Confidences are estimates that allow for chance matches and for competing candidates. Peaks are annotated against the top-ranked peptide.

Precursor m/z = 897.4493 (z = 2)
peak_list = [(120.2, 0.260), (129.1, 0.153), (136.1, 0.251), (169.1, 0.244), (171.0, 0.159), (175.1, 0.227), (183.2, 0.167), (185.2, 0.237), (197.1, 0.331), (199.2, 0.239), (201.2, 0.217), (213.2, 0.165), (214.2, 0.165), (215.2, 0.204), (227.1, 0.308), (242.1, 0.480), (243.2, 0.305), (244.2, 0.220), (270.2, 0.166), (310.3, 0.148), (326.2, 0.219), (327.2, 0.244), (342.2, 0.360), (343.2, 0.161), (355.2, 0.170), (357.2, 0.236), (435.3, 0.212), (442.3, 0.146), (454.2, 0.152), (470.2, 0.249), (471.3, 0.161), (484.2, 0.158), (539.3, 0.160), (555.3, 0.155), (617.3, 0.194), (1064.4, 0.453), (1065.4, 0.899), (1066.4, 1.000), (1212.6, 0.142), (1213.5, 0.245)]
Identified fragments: y(1) 175.1 | y(3) 435.3 | y(8)²⁺ 484.2 | y(9) 1064.4 | b(2) 129.1 | b(3) 242.1 | b(4) 355.2 | b(5) 470.2 | b(12)-H2O 1213.5 | a(3) 214.2 | a(4) 327.2 | a(5) 442.3 | a(6) 555.3 | immonium F 120.2 | immonium Y 136.1
Peptide: GALLDLFPMGSEQPYR - 99%
Chemical formula: C81H124N20O24S
Precursor error: +1.2 ppm
Intensity explained: 34%
Bonds covered: 8 of 15
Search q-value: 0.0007
Measured neutral mass: 1792.884 Da

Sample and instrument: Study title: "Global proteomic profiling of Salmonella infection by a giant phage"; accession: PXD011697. The sample originates from Salmonella phage SPN3US. Sample conditions: material: cells; medium: M9CA medium with glucose. Cleaved with trypsin. The instrument used was Orbitrap Fusion Lumos. Fragment masses are of low resolution, good to about 0.5 m/z.